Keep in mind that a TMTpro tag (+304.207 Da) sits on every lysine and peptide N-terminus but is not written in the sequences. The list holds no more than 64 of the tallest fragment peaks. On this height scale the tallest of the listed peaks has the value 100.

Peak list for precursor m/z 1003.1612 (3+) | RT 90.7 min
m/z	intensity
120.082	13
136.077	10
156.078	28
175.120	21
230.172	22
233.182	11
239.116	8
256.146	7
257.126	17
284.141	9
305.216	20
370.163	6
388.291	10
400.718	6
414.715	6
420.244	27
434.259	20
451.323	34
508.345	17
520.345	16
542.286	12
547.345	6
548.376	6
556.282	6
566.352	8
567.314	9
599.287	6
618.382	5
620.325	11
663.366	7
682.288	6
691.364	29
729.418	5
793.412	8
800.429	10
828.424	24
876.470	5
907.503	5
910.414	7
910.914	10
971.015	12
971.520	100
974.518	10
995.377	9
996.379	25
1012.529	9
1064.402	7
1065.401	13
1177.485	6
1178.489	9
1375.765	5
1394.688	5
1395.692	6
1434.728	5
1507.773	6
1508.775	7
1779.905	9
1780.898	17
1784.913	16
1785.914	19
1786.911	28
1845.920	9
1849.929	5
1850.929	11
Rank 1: DAEAHPWLSDYDDLTSASYDK
Chance of being right: 99%
Mods: only the fixed ones; Elemental formula: C121[13C]14H197N27[15N]4O46; Intensity explained: 27%; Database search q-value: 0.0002; Measured neutral mass: 3006.462 Da; Residues whose order the peaks leave open: A2-E3, P6-W7, L8-D13, L14-T15, S16-S18
Labelled peaks: Imm-Y = 136.077, tag ion = 305.216, b(5) 2+ = 414.715, b(1) = 420.244, y(1) = 451.323, b(7) 2+ = 556.282, y(2) = 566.352, internal PWLSD = 599.287, b(3) = 620.325, a(4) = 663.366, b(4) = 691.364, y(3) = 729.418, a(5) = 800.429, b(5) = 828.424, b(13) 2+ = 910.414, b(13) 2+ isotope = 910.914, y(6) = 974.518

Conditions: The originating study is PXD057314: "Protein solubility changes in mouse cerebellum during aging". Sample origin: Mus musculus. Sample conditions: run type: fraction series; material: cerebellum; fraction: 54. Cleaved with trypsin. The mass spectrometer used was Orbitrap Exploris 480, with HCD as the fragmentation method.